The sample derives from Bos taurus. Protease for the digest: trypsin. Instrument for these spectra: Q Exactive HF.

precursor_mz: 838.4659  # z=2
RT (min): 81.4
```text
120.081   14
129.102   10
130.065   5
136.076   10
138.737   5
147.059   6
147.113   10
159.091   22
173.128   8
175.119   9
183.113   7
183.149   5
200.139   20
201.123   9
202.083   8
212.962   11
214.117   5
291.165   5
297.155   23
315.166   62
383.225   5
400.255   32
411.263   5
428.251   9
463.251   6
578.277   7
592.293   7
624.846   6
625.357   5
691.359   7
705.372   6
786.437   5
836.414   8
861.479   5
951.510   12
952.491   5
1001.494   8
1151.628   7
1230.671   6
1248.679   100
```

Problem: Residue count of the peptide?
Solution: Residue count: 16.

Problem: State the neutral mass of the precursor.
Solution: With 1.00728 as the proton mass, (m/z − 1.00728) × 2 = 1674.917 Da.

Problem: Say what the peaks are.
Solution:
m/z 147.113: y1 +K
m/z 291.165: y3 +SG
m/z 463.251: y5 +AT
m/z 578.277: y6 +D
m/z 691.359: y7 +L
m/z 951.510: y9 +IF
m/z 1151.628: y11 +SL
m/z 1248.679: y12 +P
m/z 624.846: y12++
m/z 201.123: b2 +IS
m/z 315.166: b3 +N
m/z 428.251: b4 +I
m/z 129.102: y1-H2O
m/z 1230.671: y12-H2O
m/z 183.113: b2-H2O
m/z 297.155: b3-H2O
m/z 173.128: a2
m/z 400.255: a4
m/z 202.083: int(SN)
m/z 120.081: imm(F)

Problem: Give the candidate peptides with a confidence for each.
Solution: ISNIPSLIFLDATSGK
Assignment confidence: 99%

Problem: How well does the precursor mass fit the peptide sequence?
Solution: Referenced to the computed m/z of 838.4669, the error is -1.2 ppm.